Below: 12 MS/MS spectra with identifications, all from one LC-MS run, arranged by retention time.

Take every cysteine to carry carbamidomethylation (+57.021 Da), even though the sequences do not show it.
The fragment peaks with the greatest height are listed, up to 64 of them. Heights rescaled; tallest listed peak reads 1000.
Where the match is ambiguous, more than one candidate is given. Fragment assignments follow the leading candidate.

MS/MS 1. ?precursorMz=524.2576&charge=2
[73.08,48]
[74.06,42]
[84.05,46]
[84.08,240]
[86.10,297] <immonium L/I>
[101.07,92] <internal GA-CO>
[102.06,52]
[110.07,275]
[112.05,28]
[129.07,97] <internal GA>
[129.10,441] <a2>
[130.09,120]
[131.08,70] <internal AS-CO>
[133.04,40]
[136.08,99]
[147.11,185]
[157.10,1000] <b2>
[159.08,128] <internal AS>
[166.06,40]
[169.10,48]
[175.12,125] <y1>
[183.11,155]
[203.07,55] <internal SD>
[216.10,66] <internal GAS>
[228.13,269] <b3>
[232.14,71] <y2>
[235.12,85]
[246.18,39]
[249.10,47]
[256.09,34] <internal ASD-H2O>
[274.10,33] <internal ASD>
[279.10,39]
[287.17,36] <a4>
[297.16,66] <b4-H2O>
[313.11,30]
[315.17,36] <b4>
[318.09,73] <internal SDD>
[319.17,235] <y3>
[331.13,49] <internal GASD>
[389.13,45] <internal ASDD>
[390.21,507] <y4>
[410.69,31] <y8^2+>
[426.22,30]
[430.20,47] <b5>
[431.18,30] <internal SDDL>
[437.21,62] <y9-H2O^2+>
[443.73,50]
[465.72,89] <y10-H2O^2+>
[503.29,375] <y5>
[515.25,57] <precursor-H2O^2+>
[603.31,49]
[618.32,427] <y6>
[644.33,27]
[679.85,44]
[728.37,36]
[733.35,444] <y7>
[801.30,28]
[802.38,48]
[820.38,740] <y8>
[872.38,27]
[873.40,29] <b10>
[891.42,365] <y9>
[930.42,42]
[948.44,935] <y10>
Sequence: VGASDDLASGR
Assignment confidence: 0.99
Calculated monoisotopic mass: 1046.4993 Da
Mass error: +1.3 ppm
Source protein: DNA mismatch repair protein MutS (mutS, Q7N8K0)
Taxon: Photorhabdus laumondii

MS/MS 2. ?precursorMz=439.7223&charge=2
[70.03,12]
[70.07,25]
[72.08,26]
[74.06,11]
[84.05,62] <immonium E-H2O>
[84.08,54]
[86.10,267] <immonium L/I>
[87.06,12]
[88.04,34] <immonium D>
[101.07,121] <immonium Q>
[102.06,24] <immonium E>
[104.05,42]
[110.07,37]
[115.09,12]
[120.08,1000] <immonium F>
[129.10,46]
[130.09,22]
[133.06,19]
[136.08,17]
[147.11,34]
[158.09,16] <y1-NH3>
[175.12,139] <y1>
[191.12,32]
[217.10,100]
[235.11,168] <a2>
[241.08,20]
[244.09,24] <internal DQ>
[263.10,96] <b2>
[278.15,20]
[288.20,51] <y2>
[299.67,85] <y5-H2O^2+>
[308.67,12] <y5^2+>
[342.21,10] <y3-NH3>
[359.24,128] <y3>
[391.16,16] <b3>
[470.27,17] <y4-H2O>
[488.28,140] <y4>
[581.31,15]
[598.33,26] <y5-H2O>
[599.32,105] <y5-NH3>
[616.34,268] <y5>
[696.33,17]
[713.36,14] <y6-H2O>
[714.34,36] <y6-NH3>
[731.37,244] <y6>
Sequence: FDQEALR
Assignment confidence: 0.99
Calculated monoisotopic mass: 877.4294 Da
Mass error: +0.8 ppm
Source protein: Photorhabdus luminescens subsp. laumondii TTO1 complete genome segment 15/17 (plu4226, Q7MZQ1)
Taxon: Photorhabdus laumondii

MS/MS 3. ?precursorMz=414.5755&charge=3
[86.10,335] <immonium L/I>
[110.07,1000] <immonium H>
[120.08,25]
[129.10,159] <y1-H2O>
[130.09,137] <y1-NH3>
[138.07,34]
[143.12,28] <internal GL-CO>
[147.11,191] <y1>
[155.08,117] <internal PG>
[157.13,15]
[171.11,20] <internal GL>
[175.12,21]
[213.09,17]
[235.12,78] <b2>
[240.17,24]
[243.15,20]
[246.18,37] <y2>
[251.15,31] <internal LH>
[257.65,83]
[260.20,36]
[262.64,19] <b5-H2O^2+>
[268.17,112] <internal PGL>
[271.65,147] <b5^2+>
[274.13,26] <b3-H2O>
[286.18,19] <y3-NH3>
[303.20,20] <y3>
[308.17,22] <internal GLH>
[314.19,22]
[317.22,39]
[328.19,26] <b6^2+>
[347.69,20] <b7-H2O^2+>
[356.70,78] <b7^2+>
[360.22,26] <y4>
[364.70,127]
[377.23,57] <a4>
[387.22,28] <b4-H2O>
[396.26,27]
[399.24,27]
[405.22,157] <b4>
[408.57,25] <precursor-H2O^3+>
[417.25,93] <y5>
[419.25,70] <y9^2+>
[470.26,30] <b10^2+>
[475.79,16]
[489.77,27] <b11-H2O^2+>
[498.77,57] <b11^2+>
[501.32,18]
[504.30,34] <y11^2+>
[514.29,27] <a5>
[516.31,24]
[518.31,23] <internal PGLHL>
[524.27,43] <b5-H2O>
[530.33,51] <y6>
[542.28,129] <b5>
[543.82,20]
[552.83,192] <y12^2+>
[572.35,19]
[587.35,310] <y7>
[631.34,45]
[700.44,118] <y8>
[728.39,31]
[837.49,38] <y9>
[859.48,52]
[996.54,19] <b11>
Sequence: HPGLHLGLGGGVK
Assignment confidence: 0.99
Calculated monoisotopic mass: 1240.7040 Da
Mass error: +0.5 ppm
Source protein: Leucyl aminopeptidase (GPY51_02070, A0A6L9JIU1)
Taxon: Photorhabdus laumondii

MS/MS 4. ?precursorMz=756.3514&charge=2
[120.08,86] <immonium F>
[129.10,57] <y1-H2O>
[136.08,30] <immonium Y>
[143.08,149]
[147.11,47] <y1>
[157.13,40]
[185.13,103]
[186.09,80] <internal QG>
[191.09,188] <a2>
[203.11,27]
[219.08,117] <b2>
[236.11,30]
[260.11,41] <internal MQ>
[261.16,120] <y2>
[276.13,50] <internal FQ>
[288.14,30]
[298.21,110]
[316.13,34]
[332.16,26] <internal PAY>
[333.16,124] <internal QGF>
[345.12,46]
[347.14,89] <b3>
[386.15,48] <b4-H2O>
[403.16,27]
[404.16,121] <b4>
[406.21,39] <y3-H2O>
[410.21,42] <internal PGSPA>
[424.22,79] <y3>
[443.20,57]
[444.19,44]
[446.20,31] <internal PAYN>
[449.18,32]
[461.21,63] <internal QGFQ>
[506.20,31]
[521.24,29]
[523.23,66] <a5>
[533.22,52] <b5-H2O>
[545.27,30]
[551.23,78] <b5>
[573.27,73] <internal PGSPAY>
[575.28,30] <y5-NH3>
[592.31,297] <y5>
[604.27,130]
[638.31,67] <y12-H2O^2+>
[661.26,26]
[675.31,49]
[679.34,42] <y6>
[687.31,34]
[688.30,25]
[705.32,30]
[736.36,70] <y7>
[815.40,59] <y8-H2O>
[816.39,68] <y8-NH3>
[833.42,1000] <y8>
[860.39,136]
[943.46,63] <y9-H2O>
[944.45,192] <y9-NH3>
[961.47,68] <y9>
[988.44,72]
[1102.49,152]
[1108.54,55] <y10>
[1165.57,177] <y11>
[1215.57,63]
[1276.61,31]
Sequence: SMQGFQPGSPAYNK
Assignment confidence: 0.99
Calculated monoisotopic mass: 1510.6875 Da
Mass error: +0.5 ppm
Source protein: Intermembrane transport protein PqiB (pqiB, A0A6L9JH98)
Taxon: Photorhabdus laumondii

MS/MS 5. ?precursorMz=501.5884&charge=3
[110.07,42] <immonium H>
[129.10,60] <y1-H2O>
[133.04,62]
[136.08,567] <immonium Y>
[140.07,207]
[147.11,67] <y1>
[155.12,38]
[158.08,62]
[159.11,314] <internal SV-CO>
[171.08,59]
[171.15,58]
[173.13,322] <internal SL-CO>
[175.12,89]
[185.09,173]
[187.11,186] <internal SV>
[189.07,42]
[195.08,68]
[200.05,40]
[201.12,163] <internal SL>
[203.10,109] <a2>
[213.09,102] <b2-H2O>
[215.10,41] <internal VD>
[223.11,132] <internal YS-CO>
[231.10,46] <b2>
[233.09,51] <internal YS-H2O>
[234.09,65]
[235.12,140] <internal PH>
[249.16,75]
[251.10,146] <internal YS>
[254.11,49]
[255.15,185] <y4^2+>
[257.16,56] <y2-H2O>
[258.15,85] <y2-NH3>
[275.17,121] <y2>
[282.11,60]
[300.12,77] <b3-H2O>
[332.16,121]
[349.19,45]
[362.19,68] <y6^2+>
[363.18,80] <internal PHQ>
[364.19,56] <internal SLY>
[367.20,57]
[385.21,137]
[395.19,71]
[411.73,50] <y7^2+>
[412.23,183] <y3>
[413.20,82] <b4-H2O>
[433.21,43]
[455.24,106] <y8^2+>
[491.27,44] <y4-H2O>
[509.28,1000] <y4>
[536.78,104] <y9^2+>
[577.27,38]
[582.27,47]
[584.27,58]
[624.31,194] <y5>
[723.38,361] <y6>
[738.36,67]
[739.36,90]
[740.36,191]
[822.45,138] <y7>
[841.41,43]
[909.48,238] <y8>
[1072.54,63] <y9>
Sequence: ETSLYSVVDPHQK
Assignment confidence: 0.99
Calculated monoisotopic mass: 1501.7413 Da
Mass error: +1.4 ppm
Source protein: Inositol 2-dehydrogenase (iolG, A0A6L9JH77)
Taxon: Photorhabdus laumondii

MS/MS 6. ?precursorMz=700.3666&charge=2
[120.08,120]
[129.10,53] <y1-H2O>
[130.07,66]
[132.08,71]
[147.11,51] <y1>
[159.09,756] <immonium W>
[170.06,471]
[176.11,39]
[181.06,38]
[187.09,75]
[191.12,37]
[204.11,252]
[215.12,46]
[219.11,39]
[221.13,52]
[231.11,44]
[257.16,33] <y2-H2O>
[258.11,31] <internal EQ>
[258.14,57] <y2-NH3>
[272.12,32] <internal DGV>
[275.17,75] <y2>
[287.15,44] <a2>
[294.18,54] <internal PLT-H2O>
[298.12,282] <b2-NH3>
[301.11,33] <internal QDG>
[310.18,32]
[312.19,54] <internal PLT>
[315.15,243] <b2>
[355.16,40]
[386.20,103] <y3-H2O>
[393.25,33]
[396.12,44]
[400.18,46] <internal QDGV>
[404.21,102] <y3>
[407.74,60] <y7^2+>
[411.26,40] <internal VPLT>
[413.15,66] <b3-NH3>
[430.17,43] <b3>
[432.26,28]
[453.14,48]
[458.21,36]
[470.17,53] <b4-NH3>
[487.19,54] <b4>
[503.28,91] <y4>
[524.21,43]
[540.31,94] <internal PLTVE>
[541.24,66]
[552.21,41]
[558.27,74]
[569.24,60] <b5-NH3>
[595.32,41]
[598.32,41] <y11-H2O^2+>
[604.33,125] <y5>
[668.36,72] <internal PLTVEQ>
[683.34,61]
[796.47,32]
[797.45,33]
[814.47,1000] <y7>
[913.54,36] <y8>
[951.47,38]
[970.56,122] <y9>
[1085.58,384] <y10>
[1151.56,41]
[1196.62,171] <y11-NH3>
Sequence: WQDGVPLTVEQK
Assignment confidence: 0.99
Calculated monoisotopic mass: 1398.7143 Da
Mass error: +3.1 ppm
Source protein: DUF1315 family protein (GPY51_02320, A0A6L9JIJ4)
Taxon: Photorhabdus laumondii

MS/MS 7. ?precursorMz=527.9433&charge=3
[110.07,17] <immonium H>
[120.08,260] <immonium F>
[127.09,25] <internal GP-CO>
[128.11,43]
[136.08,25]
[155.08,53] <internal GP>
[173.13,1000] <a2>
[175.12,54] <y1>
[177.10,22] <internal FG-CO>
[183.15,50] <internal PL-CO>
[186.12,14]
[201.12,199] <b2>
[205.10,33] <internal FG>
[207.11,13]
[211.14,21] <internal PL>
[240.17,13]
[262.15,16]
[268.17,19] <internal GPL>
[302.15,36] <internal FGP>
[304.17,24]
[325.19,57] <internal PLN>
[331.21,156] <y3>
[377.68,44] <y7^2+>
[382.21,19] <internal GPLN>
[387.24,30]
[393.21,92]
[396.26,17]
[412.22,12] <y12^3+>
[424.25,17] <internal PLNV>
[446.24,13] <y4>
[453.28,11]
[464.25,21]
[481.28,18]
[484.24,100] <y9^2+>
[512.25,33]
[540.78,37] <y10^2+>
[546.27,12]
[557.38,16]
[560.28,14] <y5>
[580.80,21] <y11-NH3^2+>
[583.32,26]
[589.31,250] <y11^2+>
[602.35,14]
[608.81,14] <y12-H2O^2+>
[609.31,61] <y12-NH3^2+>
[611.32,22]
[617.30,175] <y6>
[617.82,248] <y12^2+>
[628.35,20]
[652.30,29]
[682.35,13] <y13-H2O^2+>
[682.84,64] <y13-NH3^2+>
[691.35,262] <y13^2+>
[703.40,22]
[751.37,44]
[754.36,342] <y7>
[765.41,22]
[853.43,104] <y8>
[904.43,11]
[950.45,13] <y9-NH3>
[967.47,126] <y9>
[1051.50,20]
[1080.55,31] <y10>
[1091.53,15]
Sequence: SIFGPLNVHGNDGVR
Assignment confidence: 0.99
Calculated monoisotopic mass: 1580.8059 Da
Mass error: +1.3 ppm
Source protein: methylmalonate-semialdehyde dehydrogenase (CoA acylating) (mmsA, A0A6L9JF16)
Taxon: Photorhabdus laumondii

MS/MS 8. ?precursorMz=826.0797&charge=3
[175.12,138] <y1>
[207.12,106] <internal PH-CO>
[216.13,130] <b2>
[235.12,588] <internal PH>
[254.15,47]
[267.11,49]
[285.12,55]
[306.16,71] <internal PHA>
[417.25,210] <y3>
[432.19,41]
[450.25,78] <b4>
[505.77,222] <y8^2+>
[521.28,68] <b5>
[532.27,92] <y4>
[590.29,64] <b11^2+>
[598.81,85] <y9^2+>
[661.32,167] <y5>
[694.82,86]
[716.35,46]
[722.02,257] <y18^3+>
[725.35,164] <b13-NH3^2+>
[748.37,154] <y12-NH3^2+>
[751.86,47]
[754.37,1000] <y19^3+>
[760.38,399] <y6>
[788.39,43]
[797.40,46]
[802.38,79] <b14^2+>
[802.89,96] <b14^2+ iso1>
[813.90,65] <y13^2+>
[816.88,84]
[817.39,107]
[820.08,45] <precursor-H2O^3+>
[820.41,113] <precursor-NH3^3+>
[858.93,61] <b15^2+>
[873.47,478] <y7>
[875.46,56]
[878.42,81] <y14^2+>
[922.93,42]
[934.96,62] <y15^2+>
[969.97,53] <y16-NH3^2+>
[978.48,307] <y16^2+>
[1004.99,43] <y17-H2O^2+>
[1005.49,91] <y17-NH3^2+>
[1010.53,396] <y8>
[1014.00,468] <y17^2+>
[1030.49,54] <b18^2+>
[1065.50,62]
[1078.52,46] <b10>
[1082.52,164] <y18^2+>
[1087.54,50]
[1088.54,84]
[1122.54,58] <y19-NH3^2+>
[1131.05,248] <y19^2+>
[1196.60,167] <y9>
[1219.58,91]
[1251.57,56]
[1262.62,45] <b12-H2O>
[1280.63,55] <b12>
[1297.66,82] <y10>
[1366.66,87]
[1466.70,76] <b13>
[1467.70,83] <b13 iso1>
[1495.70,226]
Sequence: SKPHASLENNTTWHLVEDIER
Assignment confidence: 0.99
Calculated monoisotopic mass: 2475.2142 Da
Mass error: +1.2 ppm
Source protein: Proline iminopeptidase (pip, A0A6L9JPC1)
Taxon: Photorhabdus laumondii

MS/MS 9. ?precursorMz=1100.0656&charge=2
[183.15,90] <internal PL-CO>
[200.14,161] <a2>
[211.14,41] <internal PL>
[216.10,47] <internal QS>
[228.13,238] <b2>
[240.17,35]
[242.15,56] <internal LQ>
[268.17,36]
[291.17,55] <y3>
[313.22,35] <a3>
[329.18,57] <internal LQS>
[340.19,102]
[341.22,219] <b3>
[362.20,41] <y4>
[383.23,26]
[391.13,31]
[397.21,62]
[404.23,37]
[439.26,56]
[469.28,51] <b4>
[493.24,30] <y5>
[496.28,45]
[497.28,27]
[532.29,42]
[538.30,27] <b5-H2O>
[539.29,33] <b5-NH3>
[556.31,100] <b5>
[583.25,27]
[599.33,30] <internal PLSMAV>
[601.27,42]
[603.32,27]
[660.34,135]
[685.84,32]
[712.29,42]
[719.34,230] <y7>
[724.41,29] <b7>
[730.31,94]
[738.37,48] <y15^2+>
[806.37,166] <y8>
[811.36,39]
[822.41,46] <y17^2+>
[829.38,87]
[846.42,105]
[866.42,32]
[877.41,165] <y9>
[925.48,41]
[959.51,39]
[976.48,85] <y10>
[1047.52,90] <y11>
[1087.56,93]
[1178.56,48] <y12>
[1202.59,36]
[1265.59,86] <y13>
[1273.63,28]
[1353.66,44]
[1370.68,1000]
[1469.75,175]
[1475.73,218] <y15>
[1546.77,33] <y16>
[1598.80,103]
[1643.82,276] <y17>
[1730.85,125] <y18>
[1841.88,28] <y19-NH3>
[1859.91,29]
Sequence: NLLQSPAPLSMAVASPEMASGK
Assignment confidence: 0.99
Calculated monoisotopic mass: 2198.1075 Da
Mass error: +4.1 ppm
Source protein: Ribonuclease E (rne, A0A6L9JLK5)
Taxon: Photorhabdus laumondii
Looks chimeric with: DSMGPIEVPADQLWGAQTQR [z=2] - 391.13 (b4), 404.23 (y3), 532.29 (y4), 601.27 (b6), 603.32 (y5), 660.34 (y6), 730.31 (b7), 829.38 (b8), 846.42 (y7), 959.51 (y8), 1087.56 (y9), 1202.59 (y10), 1273.63 (y11), 1370.68 (y12), 1469.75 (y13), 1598.80 (y14)

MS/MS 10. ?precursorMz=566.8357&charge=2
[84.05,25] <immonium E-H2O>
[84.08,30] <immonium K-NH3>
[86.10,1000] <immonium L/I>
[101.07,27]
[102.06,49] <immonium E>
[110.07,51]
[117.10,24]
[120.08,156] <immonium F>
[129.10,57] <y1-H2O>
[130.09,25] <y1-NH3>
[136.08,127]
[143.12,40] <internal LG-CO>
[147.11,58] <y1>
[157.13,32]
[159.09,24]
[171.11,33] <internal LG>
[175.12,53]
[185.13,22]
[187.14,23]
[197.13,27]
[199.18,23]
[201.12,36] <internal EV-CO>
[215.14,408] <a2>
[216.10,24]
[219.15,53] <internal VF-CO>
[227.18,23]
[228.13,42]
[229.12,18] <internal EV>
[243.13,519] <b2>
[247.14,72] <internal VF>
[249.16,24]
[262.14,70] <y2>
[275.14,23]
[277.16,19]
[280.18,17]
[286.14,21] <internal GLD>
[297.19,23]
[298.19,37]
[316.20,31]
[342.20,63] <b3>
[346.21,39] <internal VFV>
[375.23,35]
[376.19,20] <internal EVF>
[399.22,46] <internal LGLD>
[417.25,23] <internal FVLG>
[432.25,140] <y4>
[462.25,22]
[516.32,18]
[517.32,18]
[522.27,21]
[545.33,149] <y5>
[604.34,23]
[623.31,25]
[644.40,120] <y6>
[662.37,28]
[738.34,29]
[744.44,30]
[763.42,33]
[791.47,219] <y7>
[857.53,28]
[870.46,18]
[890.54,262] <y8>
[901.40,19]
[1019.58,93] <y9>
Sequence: IEVFVLGLDK
Assignment confidence: 0.99
Calculated monoisotopic mass: 1131.6540 Da
Mass error: +2.5 ppm
Source protein: PLL-like beta propeller domain-containing protein (GPY51_16555, A0A6L9JRT5)
Taxon: Photorhabdus laumondii

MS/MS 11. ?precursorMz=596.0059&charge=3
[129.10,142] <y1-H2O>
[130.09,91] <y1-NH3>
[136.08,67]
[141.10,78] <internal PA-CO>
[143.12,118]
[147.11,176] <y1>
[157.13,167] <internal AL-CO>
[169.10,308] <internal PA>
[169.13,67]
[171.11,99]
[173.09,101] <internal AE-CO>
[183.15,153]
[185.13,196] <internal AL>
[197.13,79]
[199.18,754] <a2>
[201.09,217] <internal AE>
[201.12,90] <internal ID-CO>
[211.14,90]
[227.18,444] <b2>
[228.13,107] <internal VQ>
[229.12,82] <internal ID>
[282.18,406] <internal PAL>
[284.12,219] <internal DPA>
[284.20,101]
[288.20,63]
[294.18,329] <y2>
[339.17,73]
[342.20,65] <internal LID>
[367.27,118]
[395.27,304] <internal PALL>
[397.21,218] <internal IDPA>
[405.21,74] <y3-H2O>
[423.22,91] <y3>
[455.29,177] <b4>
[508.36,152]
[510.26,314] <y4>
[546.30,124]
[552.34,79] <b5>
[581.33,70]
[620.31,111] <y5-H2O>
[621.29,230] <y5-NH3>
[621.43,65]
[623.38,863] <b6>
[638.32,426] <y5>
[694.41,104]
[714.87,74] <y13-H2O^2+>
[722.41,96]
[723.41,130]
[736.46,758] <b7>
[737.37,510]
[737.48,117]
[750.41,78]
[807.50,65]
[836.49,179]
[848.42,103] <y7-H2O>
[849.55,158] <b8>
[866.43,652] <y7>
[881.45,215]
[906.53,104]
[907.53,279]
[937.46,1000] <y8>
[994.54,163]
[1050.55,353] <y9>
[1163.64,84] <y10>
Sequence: LLIDPALLAEVQSEFK
Assignment confidence: 0.99
Calculated monoisotopic mass: 1784.9924 Da
Mass error: +1.9 ppm
Source protein: Amidohydrolase (GPY51_05595, A0A6L9JJT2)
Taxon: Photorhabdus laumondii

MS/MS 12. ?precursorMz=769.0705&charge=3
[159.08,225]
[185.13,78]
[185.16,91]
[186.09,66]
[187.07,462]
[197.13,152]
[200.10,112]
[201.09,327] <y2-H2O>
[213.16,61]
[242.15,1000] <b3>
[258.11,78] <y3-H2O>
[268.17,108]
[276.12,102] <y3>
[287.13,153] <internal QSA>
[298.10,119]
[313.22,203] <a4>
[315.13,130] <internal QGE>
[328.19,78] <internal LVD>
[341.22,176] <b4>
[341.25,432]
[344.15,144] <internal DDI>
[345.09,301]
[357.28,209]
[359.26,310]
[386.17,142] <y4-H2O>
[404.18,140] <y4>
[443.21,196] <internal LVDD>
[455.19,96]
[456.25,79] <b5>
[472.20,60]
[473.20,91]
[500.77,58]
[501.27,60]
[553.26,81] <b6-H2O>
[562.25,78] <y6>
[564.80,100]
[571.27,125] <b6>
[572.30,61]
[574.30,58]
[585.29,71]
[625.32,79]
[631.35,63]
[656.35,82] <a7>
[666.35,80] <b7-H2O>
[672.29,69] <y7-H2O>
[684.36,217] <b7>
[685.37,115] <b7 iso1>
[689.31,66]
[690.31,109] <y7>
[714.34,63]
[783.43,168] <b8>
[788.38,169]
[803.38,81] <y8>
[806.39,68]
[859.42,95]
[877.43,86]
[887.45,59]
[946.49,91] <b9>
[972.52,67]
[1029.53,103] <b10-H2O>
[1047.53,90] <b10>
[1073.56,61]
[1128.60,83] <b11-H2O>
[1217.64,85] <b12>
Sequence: GALVDDIVYTVALTAIQSAQGEA
Assignment confidence: 0.99
Calculated monoisotopic mass: 2304.1849 Da
Mass error: +2.1 ppm
Source protein: Phosphate acetyltransferase (GPY51_20055, A0A6L9JSC2)
Taxon: Photorhabdus laumondii

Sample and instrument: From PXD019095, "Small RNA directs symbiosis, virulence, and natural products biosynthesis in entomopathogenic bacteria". The biological material was derived from Photorhabdus laumondii. Protease for the digest: trypsin. The instrument used was Q Exactive.